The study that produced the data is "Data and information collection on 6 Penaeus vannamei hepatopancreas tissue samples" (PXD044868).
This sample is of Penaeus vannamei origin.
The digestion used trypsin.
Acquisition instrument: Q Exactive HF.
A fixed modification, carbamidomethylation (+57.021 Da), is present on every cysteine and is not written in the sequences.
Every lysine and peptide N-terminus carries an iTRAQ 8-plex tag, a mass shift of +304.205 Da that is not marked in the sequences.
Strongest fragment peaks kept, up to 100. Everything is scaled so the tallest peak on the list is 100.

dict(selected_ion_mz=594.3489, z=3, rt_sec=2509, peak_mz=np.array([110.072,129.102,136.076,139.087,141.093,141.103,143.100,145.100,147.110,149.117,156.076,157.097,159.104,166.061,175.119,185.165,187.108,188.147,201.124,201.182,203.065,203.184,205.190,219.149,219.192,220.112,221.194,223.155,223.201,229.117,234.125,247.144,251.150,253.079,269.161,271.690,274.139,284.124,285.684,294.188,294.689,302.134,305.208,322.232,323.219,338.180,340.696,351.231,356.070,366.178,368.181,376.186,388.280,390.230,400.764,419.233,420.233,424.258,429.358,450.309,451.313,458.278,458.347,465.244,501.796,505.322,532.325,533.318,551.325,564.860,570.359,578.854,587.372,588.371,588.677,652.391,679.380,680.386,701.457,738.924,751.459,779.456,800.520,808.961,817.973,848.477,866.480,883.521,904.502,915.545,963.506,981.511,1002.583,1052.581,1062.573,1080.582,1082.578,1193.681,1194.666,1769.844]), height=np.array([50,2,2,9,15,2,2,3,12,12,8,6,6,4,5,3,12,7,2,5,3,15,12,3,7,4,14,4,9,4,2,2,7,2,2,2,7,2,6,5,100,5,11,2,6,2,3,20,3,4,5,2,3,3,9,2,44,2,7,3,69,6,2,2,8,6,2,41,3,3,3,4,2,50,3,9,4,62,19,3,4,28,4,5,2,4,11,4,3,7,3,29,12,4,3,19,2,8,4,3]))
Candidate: DLFVSN[+0.9840]VIHK - 99%
Calculated mass: 1780.0344 Da
Precursor mass error: -5.4 ppm
Backbone bonds with an ion: 9 of 9
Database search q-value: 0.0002
Residues the ladder does not order: none
Ion assignments: [(451.31, "y1"), (588.37, "y2"), (294.69, "y2++"), (701.46, "y3"), (351.23, "y3++"), (800.52, "y4"), (400.76, "y4++"), (915.55, "y5"), (458.28, "y5++"), (1002.58, "y6"), (501.80, "y6++"), (551.33, "y7++"), (420.23, "b1"), (533.32, "b2"), (680.39, "b3"), (779.46, "b4"), (866.48, "b5"), (981.51, "b6"), (1080.58, "b7"), (570.36, "y2-H2O"), (848.48, "b5-H2O"), (963.51, "b6-H2O"), (1062.57, "b7-H2O"), (505.32, "a2"), (652.39, "a3"), (751.46, "a4"), (1052.58, "a7"), (588.68, "precursor-NH3+++"), (203.07, "internal-SN[+0.9840]"), (251.15, "internal-IH"), (302.13, "internal-VSN[+0.9840]"), (465.24, "internal-N[+0.9840]VIH"), (110.07, "immonium H"), (305.21, "tag ion")]